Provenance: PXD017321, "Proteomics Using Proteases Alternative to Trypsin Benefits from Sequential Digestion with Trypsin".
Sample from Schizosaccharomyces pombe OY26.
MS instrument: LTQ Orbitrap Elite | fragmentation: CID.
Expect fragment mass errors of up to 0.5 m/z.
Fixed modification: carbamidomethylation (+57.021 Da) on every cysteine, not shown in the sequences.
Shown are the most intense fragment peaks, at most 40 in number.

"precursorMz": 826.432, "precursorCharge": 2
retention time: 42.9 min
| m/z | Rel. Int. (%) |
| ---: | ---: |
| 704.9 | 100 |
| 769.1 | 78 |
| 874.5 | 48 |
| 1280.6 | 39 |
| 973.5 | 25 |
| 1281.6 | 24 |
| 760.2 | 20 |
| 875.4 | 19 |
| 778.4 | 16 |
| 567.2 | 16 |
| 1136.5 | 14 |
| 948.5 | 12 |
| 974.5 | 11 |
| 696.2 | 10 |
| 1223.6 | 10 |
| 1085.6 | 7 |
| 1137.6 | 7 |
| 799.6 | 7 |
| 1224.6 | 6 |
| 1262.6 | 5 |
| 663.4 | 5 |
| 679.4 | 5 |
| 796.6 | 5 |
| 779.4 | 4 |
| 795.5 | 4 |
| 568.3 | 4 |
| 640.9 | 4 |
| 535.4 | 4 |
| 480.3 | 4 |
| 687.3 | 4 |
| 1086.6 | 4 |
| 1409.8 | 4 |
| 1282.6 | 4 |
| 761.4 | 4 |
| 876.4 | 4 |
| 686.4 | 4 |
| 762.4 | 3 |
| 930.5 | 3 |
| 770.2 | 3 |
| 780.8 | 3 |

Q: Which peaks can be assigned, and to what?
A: 480.3 [y4]; 567.2 [y5]; 874.5 [y8]; 973.5 [y9]; 1136.5 [y10]; 1223.6 [y11]; 1280.6 [y12]; 640.9 [y12++]; 704.9 [y13++]; 769.1 [y14++]; 679.4 [b6]; 778.4 [b7]; 948.5 [b9]; 1085.6 [b10]; 686.4 [y6-H2O]; 687.3 [y6-NH3]; 1262.6 [y12-H2O]; 930.5 [b9-H2O]; 568.3 [y5 isotope]; 779.4 [b7 isotope]; 875.4 [y8 isotope]; 974.5 [y9 isotope]; 1086.6 [b10 isotope]; 1137.6 [y10 isotope]; 1224.6 [y11 isotope]; 1281.6 [y12 isotope]

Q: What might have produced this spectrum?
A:
1. DKKGSYVGIHSTGFR (0.99)

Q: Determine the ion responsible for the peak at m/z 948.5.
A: m/z 948.5 is identified as b9, representing the first 9 residues (DKKGSYVGI), charge 1+.

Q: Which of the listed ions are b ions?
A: b6, b7, b9 and b10.

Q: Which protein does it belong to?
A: ATP-dependent RNA helicase uap56 (uap56, O13792), residues 40 to 54.

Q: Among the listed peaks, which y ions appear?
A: y4, y5, y8, y9, y10, y11, y12, y13 and y14.